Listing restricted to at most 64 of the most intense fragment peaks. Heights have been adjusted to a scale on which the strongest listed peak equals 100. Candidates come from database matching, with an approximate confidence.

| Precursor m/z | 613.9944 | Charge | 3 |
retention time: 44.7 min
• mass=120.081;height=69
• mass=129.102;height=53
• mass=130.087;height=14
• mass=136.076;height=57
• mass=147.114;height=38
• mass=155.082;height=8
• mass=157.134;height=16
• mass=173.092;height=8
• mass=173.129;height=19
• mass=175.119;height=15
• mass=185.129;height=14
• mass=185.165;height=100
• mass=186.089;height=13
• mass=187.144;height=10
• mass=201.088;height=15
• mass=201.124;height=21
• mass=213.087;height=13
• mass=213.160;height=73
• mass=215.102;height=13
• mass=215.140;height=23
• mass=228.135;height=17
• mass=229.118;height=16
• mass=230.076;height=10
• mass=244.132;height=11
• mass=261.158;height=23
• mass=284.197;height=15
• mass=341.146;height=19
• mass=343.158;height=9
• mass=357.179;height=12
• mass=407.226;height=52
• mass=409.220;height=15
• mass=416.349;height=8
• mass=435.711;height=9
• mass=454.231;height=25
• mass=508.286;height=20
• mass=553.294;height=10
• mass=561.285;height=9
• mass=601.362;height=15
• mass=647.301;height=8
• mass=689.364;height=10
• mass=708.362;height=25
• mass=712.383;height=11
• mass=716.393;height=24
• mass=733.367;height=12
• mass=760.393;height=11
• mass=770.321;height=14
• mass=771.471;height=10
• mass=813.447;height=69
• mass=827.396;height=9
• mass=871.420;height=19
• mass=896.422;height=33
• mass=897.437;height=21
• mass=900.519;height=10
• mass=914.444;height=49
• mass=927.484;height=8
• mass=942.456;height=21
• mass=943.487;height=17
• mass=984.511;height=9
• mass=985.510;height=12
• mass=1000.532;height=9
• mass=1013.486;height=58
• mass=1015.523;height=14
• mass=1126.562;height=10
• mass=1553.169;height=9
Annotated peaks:
120.081,imm. F
813.447,y7
129.102,y1-H2O
407.226,y7²⁺
914.444,b9
147.114,y1
896.422,b9-H2O
454.231,internal-LPDQ
716.393,y6
215.140,b2
261.158,y2
508.286,b5
341.146,internal-PDQ
409.220,b4
601.362,y5
130.087,y1-NH3
357.179,internal-DQL
712.383,b7
244.132,y2-NH3
187.144,a2
827.396,b8
Sequence: LTGHVGFDSLPDQLVNK
Chance of being right: 99%
Mods: none
Error: +4.7 ppm
Share of listed intensity explained: 43%
Bonds covered: 11 of 16
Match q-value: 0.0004
Order not shown by the fragments: L1-T2, G3-H4, G6-F7, Q13-V15

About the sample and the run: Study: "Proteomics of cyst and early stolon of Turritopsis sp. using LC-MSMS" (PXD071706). The sample: organism: Turritopsis sp; material: early stolon; treatment: mechanical injury. The protein sample was treated with trypsin for digestion. Data were collected with HCD fragmentation on LTQ Orbitrap.